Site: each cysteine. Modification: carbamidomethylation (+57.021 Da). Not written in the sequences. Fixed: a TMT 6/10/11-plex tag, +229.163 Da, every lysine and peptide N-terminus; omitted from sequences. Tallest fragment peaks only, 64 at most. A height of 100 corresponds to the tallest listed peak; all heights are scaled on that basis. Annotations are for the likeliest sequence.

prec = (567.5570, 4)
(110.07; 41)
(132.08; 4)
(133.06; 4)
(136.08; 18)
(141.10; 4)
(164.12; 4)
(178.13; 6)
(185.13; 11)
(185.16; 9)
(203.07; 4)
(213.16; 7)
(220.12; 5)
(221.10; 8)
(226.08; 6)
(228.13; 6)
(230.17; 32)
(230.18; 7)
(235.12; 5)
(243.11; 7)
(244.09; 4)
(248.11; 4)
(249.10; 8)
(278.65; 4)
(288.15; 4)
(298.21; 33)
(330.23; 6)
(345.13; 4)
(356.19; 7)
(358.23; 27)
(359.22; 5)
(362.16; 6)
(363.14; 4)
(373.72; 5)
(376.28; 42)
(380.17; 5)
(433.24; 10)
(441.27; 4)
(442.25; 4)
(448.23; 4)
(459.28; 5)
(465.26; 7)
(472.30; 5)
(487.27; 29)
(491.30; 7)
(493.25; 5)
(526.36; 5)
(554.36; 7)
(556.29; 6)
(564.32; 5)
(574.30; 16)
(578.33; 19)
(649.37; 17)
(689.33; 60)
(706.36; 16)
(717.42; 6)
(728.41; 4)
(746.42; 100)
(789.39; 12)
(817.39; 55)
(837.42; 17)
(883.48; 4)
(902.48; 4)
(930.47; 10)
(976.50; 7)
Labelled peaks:
y1 +K	376.28
y2 +D	491.30
y3 +S	578.33
y4 +A	649.37
y5 +P	746.42
y5(2+)	373.72
y6 +H	883.48
y6(2+)	442.25
b1 +Q	358.23
b2 +E	487.27
b3 +S	574.30
b4 +D	689.33
b5 +Q	817.39
b6 +L	930.47
y5-H2O	728.41
y6-H2O(2+)	433.24
b3-H2O	556.29
a1	330.23
a2	459.28
a5	789.39
a6	902.48
internal LV-CO	185.16
internal SD	203.07
internal LV	213.16
internal LN	228.13
internal HP	235.12
internal NQ	243.11
internal DQ	244.09
internal LNQ	356.19
internal NQH	380.17
internal LNQH	493.25
imm(H)	110.07
intact tag	230.17
ID: QESDQLVLNQHPASDK
Confidence: 99%
Formula: C91[13C]8H161N25[15N]2O33
Calculated monoisotopic mass: 2266.1959 Da
Matched intensity: 71%
Bond coverage: 12 of 15
Species: Homo sapiens
Observed mass: 2266.199 Da
Order taken from the database: V7-Q10

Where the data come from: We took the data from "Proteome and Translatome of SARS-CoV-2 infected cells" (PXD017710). Material from Homo sapiens was analysed. Digestion of the proteins employed trypsin. Acquired on Q Exactive HF with HCD.